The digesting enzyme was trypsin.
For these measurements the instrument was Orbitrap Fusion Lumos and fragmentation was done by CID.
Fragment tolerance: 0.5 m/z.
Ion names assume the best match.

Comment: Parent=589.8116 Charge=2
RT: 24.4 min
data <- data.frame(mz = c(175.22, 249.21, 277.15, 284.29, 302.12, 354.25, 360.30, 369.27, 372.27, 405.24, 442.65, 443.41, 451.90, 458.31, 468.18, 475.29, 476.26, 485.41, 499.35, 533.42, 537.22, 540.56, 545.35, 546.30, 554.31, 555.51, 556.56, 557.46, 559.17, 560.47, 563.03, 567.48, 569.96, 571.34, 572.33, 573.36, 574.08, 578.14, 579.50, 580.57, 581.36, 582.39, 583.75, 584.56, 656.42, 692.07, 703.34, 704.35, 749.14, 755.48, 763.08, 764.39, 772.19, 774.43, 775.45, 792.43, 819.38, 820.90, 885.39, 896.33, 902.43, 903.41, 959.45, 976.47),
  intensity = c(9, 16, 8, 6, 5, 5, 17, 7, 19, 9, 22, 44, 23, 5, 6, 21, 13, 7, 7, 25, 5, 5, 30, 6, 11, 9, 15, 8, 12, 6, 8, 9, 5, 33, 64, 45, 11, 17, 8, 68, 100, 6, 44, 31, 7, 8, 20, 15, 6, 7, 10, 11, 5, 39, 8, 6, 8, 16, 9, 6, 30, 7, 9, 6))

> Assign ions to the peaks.
175.22 -> y(1), 360.30 -> y(3), 475.29 -> y(4), 703.34 -> y(6), 774.43 -> y(7), 902.43 -> y(8), 451.90 -> y(8)++, 533.42 -> y(9)++, 277.15 -> b(2), 405.24 -> b(3), 476.26 -> b(4), 819.38 -> b(7), 571.34 -> b(5)-H2O, 249.21 -> a(2), 976.47 -> a(9), 572.33 -> b(5)-NH3 or y(5)-H2O, 580.57 -> precursor-H2O++, 775.45 -> y(7) 13C, 903.41 -> y(8) 13C

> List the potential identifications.
LYQALDDGKR (prob. 0.99)

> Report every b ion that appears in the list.
b2, b3, b4 and b7.

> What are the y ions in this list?
y1, y3, y4, y6, y7, y8 and y9.

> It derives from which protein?
Nesprin-1 (Syne1, Q6ZWR6), residues 6749 to 6758.